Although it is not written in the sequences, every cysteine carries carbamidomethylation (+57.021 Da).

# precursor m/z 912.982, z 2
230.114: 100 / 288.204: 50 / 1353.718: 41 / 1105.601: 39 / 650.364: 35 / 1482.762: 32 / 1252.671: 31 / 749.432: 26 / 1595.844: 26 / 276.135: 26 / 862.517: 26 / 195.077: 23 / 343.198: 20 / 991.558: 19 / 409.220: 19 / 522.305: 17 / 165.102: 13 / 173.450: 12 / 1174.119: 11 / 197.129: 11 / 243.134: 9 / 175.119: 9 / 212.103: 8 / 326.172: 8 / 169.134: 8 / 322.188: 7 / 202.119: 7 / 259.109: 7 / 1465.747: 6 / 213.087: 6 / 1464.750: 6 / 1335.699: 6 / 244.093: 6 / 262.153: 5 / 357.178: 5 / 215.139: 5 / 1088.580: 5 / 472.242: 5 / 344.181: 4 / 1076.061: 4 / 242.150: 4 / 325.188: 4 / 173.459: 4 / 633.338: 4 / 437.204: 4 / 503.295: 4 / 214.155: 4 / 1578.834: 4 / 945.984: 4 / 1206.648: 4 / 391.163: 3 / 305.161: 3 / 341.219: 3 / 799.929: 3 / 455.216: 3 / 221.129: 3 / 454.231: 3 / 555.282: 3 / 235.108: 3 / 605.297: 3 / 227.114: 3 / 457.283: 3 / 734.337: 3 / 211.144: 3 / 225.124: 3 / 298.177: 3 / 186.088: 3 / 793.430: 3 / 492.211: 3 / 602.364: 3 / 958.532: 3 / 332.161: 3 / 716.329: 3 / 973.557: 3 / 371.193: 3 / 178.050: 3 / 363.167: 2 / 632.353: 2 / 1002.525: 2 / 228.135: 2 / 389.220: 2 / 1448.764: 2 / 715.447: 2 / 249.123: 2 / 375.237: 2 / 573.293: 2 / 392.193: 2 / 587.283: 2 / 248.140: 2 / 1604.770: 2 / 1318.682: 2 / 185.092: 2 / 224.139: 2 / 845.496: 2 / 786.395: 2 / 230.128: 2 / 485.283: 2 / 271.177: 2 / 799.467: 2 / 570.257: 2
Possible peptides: {"TQLETFNELVQLSRF": "confident"}
Mods: none; Chemical formula: C82H129N21O26; Share of listed intensity explained: 68%; Bond coverage: 12 of 14; From protein: 2-hydroxyglutaryl-CoA dehydratase D-component (hgdB, D5RC19); Location: 368-382; Taxon: Fusobacterium nucleatum; Residues whose order the peaks leave open: T1-Q2, R14-F15
Marked peaks: 322.19 [y2], 409.22 [y3], 522.31 [y4], 650.36 [y5], 749.43 [y6], 862.52 [y7], 991.56 [y8], 1105.60 [y9], 1252.67 [y10], 1353.72 [y11], 1482.76 [y12], 1595.84 [y13], 230.11 [b2], 343.20 [b3], 472.24 [b4], 573.29 [b5], 305.16 [y2-17], 392.19 [y3-17], 632.35 [y5-18], 633.34 [y5-17], 845.50 [y7-17], 973.56 [y8-18], 1088.58 [y9-17], 1335.70 [y11-18], 1464.75 [y12-18], 1465.75 [y12-17], 1578.83 [y13-17], 212.10 [b2-18], 213.09 [b2-17], 325.19 [b3-18], 326.17 [b3-17], 454.23 [b4-18], 455.22 [b4-17], 555.28 [b5-18], 202.12 [a2], 214.16 [int QL-28], 215.14 [int LE-28], 221.13 [int TF-28], 225.12 [int LE-18], 228.14 [int VQ], 242.15 [int QL], 243.13 [int LE], 244.09 [int NE], 249.12 [int TF], 341.22 [int LVQ], 344.18 [int LET], 357.18 [int NEL], 363.17 [int TFN], 371.19 [int QLE], 391.16 [int FNE], 485.28 [int QLSR], 492.21 [int ETFN]

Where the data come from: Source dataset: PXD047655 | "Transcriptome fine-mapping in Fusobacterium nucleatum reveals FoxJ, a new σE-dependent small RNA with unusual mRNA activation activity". This one is from Fusobacterium nucleatum subsp. nucleatum ATCC 23726. Experimental condition: strain: ATCC 23726; material: cells; genome: NZ_CP028109.1. The protein sample was treated with trypsin for digestion. How were the spectra acquired? On Orbitrap Fusion, using HCD.